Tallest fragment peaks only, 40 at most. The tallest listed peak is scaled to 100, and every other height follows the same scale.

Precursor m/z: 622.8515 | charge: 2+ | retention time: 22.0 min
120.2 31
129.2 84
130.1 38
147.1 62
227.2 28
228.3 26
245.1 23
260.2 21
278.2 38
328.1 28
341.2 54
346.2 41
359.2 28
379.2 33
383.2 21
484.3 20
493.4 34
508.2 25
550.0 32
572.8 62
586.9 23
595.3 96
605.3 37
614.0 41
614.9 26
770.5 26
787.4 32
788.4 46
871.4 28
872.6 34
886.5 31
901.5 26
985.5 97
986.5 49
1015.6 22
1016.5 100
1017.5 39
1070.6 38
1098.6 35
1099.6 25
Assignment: TTRPGSGLTNIK (high, 99%)
Modifications: none; Elemental formula: C52H93N17O18; Theoretical neutral mass: 1243.6884 Da; Precursor error: -0.0 ppm; Matched intensity: 46%; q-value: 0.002; Organism: Homo sapiens; Precursor neutral mass: 1243.688 Da; Residues whose order the peaks leave open: T2-R3, P4-L8
Fragment annotation: y1-H2O+ at 129.2 | y1+ at 147.1 | y2+ at 260.2 | b3-H2O+ at 341.2 | b3+ at 359.2 | b10-H2O++ at 484.3 | b10++ at 493.4 | b11++ at 550.0 | y11++ at 572.8 | precursor-H2O++ at 614.0 | b8+ at 770.5 | b9+ at 871.4 | y9+ at 886.5 | b10+ at 985.5 | b10+ 13C at 986.5 | b11+ at 1098.6 | b11+ 13C at 1099.6

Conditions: Material from Homo sapiens was analysed. The study asks whether pregnancy-related proteins in cerebrospinal fluid are associated with preeclampsia. CSF collected at spinal anesthesia from preeclamptic women, normotensive pregnant women and non-pregnant women was compared by label-free proteomics. The sample: material: cerebrospinal fluid. Digested with trypsin. Mass spectrometer Orbitrap Fusion Lumos, fragmentation HCD. Low-resolution MS/MS; allow 0.5 m/z on fragment masses.